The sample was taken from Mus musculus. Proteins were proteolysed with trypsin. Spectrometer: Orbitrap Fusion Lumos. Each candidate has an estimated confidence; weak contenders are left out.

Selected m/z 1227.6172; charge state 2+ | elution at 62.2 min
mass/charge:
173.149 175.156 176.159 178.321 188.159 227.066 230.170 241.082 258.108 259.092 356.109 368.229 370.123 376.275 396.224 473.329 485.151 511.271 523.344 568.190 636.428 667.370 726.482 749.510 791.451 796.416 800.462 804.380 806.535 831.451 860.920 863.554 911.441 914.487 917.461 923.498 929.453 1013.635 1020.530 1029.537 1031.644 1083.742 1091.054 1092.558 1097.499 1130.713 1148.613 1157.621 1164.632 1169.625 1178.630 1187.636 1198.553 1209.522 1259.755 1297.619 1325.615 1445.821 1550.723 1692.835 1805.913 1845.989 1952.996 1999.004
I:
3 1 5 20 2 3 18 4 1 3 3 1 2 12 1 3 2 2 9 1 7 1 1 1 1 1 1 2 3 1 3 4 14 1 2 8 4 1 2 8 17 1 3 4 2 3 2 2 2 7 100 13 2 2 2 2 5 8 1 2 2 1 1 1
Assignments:
m/z 376.275: y(1)
m/z 523.344: y(2)
m/z 636.428: y(3)
m/z 749.510: y(4)
m/z 806.535: y(5)
m/z 863.554: y(6)
m/z 1031.644: y(8)
m/z 1130.713: y(9)
m/z 1259.755: y(10)
m/z 1445.821: y(12)
m/z 1845.989: y(15)
m/z 923.498: y(15)^2
m/z 1029.537: y(17)^2
m/z 914.487: y(15)-H2O^2
m/z 1020.530: y(17)-H2O^2
m/z 511.271: b(3)-H3PO4
m/z 667.370: b(4)-H3PO4
m/z 796.416: b(5)-H3PO4
m/z 911.441: b(6)-H3PO4
m/z 1097.499: b(8)-H3PO4
m/z 1325.615: b(10)-H3PO4
m/z 1550.723: b(13)-H3PO4
m/z 804.380: b(14)-H3PO4^2
m/z 860.920: b(15)-H3PO4^2
m/z 917.461: b(16)-H3PO4^2
m/z 1178.630: parent-H3PO4^2
m/z 241.082: int. EE-H2O
m/z 259.092: int. EE
m/z 396.224: int. PAGGI
m/z 230.170: tag ion
Putative IDs:
1) [+229.1629]-S[+79.9663]PDREDGEEVPAGGILFK[+229.1629]	99%
PTMs: a TMT 6/10/11-plex tag on the N-terminus, phosphorylation on S1 and a TMT 6/10/11-plex tag on K18
Theoretical neutral mass: 2453.2245 Da
Mass error: -1.9 ppm
Bond coverage: 12 of 17
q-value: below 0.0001
Protein: Synemin (Synm, Q70IV5)
Precursor neutral mass: 2453.220 Da
Stretches of unproven order: P2-D3, R4-D6, G7-E8, P11-A12